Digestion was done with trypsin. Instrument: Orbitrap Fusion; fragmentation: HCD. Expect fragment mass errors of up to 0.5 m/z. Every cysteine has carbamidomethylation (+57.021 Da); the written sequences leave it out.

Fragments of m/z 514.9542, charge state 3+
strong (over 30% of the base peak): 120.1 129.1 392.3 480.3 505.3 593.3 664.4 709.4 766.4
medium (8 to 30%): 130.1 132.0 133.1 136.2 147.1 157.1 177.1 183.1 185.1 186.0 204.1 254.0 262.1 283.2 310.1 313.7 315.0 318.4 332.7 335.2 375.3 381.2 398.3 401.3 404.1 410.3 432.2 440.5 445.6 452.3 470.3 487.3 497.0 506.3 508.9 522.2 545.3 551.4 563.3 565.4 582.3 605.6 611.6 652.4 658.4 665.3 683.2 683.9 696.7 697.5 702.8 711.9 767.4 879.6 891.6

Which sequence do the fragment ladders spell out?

The precursor's neutral mass is 1541.841 Da, given m/z 514.9542 and charge 3+.

y ladder (C-terminus first), start = water + proton (19.018):
y1 147.1: +128.1 = K/Q
y2 204.1: +57.0 = G
y3 335.2: +131.1 = M
y4 392.3: +57.1 = G
y5 505.3: +113.0 = L/I
y6 652.4: +147.1 = F
y7 709.4: +57.0 = G
y8 766.4: +57.0 = G
y9 879.6: +113.2 = L/I
The last y ion falls 663.2 short of MH+, which corresponds to a gap (residues unknown)

b ions in order from the N-terminus, measured from a proton (1.007):
b ion 310.1: +309.1 = a gap (residues unknown)
b ion 381.2: +71.1 = A
b ion 480.3: +99.1 = V
b ion 593.3: +113.0 = L/I
b ion 664.4: +71.1 = A
b ion 891.6: +227.2 = possibly A + R, or K/Q + V, or L/I + N

Partial sequence: <gap 309.1>AVLALGGFLGMG(K/Q). L = Leu or Ile.

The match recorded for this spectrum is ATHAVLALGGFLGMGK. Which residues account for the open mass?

- ATH: calculated 309.144, observed 309.1
Peptide mass: 1541.839 Da (calculated).

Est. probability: 0.99
Annotation: Imm-F at 120.1, y1-H2O at 129.1, y1 at 147.1, y2 at 204.1, b3 at 310.1, b7²⁺ at 332.7, y3 at 335.2, b4 at 381.2, y4 at 392.3, y9²⁺ at 440.5, b5 at 480.3, y5-H2O at 487.3, y5 at 505.3, y5+i at 506.3, a6 at 565.4, b6 at 593.3, y6 at 652.4, b7 at 664.4, b7+i at 665.3, y7 at 709.4, y8 at 766.4, y8+i at 767.4, y9 at 879.6, b10 at 891.6